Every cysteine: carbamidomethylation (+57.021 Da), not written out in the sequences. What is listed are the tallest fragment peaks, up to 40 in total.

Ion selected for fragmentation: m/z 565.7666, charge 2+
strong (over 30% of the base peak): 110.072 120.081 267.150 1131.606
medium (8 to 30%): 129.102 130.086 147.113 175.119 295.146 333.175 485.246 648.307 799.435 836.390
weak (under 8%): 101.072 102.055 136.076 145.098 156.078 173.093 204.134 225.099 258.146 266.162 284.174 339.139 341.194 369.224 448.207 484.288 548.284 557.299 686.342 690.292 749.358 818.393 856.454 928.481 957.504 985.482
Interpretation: FFSTYGSGHK - high, 99%
Modifications: none; Calculated monoisotopic mass: 1129.5193 Da; Intensity explained: 67%; Cleavages seen: 7 of 9; From protein: Small ribosomal subunit protein mS23 (Mrps23, D3ZIN7); Taxon: Rattus norvegicus; Residues the ladder does not order: G6-S7
Explained peaks: 110.072 = H immonium; 120.081 = F immonium; 129.102 = y1-H2O; 130.086 = y1-NH3; 136.076 = Y immonium; 147.113 = y1; 266.162 = y2-H2O; 267.150 = a2; 284.174 = y2; 295.146 = b2; 339.139 = GSGH internal; 341.194 = y3; 485.246 = y5; 648.307 = y6; 749.358 = y7; 836.390 = y8

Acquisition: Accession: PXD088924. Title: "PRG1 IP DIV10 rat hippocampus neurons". Source species: Rattus norvegicus. Cleavage enzyme: trypsin. Spectra were acquired on Q Exactive HF-X. Note that fragments of known charge are reported as if singly charged.